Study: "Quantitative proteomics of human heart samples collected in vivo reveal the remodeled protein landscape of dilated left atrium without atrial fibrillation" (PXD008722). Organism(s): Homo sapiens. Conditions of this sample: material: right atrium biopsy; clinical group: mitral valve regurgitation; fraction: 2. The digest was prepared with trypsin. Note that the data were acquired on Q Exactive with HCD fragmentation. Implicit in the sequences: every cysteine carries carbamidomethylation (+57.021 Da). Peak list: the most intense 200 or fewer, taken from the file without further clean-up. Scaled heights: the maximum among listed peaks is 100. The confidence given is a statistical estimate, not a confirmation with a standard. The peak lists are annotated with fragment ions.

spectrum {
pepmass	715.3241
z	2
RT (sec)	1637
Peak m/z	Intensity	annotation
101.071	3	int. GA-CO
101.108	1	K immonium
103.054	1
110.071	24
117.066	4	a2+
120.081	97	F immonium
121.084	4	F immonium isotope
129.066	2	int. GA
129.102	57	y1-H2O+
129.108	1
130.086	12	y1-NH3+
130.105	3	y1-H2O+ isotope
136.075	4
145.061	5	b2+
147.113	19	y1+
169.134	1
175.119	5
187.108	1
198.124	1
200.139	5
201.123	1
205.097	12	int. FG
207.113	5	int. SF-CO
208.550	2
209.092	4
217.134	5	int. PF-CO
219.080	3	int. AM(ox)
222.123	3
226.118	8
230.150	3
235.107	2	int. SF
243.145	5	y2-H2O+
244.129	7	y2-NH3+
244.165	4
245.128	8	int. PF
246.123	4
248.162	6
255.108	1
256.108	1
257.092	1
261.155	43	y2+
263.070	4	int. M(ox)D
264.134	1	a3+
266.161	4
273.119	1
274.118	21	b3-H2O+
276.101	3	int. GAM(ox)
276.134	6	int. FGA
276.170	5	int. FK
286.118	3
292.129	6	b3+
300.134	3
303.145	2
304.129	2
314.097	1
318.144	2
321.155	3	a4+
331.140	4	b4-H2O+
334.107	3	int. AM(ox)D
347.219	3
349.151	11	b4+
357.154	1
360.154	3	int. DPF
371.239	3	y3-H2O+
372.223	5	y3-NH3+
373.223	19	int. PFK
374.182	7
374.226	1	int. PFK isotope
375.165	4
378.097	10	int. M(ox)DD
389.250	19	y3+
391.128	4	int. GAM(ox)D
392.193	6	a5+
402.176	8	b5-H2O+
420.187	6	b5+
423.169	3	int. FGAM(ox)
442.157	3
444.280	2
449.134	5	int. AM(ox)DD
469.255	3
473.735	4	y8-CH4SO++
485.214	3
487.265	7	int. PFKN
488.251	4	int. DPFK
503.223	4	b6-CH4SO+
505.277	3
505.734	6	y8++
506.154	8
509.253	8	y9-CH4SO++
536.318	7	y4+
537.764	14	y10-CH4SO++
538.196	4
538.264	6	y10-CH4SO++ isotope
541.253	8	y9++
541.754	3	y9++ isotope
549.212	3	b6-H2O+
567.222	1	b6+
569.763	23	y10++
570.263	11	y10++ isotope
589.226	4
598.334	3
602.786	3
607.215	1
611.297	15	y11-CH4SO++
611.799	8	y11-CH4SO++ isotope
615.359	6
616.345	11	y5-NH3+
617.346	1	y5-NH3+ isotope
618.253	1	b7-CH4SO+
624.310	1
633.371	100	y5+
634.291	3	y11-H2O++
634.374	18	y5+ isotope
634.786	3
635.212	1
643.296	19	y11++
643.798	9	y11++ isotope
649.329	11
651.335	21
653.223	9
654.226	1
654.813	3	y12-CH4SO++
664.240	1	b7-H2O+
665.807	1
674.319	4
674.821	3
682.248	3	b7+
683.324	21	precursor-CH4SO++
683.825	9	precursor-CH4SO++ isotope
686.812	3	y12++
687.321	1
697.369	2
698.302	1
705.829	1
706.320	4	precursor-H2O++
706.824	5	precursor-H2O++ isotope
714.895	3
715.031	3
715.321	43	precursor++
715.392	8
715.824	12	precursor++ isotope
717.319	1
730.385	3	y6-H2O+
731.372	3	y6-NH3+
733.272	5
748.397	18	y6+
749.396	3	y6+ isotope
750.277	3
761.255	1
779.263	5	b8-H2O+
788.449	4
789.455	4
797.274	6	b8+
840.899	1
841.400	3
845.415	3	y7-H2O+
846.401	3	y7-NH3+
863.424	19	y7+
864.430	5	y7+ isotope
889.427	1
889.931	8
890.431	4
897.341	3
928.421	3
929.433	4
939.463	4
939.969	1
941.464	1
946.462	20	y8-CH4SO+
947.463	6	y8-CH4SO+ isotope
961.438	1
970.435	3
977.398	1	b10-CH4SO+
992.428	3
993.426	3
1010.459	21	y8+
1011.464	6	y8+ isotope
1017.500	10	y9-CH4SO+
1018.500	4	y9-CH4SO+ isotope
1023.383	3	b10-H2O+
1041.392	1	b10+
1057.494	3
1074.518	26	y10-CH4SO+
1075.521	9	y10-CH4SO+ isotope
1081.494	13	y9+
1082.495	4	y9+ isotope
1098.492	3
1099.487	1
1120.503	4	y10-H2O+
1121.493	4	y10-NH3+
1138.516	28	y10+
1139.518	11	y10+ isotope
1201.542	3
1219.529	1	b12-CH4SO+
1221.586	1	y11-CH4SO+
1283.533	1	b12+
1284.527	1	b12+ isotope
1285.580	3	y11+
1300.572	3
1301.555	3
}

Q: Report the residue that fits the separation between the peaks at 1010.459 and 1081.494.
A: Difference 71.035, in line with alanine (A) (residue mass 71.037).

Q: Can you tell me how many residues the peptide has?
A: Residue count: 13.

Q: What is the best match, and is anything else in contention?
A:
1) GSFGAM(ox)DDPFKNK | 99%

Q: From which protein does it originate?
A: Epidermal growth factor receptor substrate 15-like 1 (EPS15L1, Q9UBC2), residues 592 to 604.